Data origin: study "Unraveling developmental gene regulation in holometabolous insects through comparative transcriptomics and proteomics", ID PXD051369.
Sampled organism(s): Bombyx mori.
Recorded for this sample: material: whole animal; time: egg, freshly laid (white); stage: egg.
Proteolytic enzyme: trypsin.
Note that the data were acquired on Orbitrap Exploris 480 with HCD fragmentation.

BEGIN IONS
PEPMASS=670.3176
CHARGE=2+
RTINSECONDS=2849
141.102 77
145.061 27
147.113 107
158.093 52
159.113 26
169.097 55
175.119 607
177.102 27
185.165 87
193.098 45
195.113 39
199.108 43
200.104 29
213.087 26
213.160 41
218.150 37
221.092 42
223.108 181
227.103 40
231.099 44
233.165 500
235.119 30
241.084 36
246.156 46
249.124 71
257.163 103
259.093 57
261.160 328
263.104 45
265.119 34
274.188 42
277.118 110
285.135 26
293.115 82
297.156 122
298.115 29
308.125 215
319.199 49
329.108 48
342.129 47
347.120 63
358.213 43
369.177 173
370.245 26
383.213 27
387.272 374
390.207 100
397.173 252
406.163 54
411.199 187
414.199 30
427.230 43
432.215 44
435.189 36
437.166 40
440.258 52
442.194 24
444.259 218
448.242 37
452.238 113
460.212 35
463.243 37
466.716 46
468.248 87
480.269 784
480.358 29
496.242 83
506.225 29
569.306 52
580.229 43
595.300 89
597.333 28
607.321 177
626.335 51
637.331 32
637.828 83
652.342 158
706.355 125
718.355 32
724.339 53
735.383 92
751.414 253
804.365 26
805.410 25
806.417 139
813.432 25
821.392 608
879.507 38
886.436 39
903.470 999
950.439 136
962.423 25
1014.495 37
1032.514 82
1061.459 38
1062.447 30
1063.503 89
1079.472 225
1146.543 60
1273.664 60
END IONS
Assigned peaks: 175.12: y1 | 246.16: y2 | 383.21: y3 | 480.27: y4 | 595.30: y5 | 724.34: y6 | 821.39: y7 | 411.20: y7 2+ | 950.44: y8 | 1079.47: y9 | 261.16: b2 | 390.21: b3 | 158.09: y1-NH3 | 463.24: y4-NH3 | 804.37: y7-NH3 | 466.72: y8-H2O 2+ | 1061.46: y9-H2O | 1062.45: y9-NH3 | 233.17: a2 | 342.13: int. PED | 406.16: int. FEE
First choice: LFEEPEDPHAR
Estimated confidence: 0.99
Competing matches: nothing close
Modified residues: none
Formula: C59H86N16O20
Mass error: +0.2 ppm
Share of listed intensity explained: 38%
Bond coverage: 9 of 10
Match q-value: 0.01
Neutral mass: 1338.621 Da
Order taken from the database: L1-F2